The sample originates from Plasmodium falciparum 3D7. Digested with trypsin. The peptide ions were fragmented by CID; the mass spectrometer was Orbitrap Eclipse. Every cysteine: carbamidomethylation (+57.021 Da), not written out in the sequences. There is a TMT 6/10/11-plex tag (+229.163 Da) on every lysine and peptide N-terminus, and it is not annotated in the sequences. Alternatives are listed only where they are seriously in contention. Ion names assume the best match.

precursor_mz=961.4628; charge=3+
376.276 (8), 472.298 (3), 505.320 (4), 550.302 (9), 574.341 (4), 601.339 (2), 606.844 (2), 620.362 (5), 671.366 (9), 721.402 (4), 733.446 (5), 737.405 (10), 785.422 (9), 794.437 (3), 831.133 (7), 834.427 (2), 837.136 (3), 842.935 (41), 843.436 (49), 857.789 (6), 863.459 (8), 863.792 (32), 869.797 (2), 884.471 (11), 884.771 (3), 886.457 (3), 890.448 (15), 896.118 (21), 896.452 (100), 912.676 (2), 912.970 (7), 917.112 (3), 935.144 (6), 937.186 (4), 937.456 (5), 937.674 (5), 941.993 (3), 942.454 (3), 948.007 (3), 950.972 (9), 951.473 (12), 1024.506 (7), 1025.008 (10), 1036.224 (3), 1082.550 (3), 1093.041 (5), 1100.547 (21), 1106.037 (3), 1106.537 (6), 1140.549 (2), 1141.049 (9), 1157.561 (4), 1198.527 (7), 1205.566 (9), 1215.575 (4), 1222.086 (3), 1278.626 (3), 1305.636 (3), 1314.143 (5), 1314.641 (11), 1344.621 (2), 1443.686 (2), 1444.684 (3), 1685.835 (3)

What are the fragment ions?
843.44 is b12²⁺ 13C, 842.94 is b12²⁺, 1100.55 is y7-H3PO4, 951.47 is b14²⁺ 13C, 884.47 is y5-H3PO4, 737.41 is y4-H3PO4, 1025.01 is b15²⁺ 13C, 785.42 is b11²⁺, 550.30 is b7²⁺, 950.97 is b14²⁺, 671.37 is b9²⁺, 376.28 is y1, 1198.53 is y7, 1024.51 is b15²⁺, 1106.54 is b16²⁺ 13C, 574.34 is y3-H3PO4, 1215.58 is y8-H3PO4, 505.32 is y2, 886.46 is b13²⁺, 942.45 is b14-NH3²⁺, 472.30 is b2, 1106.04 is b16²⁺, 1444.68 is y10-H3PO4 13C, 601.34 is b3, 1140.55 is b17-H3PO4²⁺, 834.43 is b12-NH3²⁺, 606.84 is b8²⁺, 1443.69 is y10-H3PO4, 1344.62 is y9-H3PO4

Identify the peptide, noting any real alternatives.
LEENLRDIEVEDSEFYS(ph)EK [firm]

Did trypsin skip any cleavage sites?
The count is 1, after R6.

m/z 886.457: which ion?
The signal at m/z 886.457 is annotated b13²⁺: the first 13 residues (LEENLRDIEVEDS), charge 2+.